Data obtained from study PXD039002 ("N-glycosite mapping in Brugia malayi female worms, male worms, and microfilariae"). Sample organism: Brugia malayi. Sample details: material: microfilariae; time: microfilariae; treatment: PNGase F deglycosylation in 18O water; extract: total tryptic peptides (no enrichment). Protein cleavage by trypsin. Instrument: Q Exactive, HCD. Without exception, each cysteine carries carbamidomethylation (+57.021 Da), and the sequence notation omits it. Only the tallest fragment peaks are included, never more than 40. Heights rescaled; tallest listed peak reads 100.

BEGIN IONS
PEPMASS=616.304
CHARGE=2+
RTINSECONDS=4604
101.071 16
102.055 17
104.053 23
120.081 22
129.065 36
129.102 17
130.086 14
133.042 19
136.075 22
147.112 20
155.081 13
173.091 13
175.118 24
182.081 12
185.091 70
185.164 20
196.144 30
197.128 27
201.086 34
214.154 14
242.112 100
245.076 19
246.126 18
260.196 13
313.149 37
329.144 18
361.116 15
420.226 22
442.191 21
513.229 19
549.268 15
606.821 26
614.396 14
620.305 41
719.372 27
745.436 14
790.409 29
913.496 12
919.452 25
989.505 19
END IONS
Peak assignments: internal-AG-CO (101.071), immonium E (102.055), internal-AG (129.065), y1-H2O (129.102), y1-NH3 (130.086), immonium C(cam) (133.042), y1 (147.112), internal-AE-CO (173.091), b2 (185.091), internal-AE (201.086), b3 (242.112), y2 (260.196), b4 (313.149), internal-AGAE (329.144), internal-AEC (361.116), y3 (420.226), b5 (442.191), b6 (513.229), y4 (549.268), y5 (620.305), y6 (719.372), y7 (790.409), y8 (919.452)
Top candidate: (+42.01)-AAGAEAVAECLK (0.99)
Modified residues: acetylation on the N-terminus | Cleavages seen: 10 of 11 | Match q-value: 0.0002 | Stretches of unproven order: A1-A2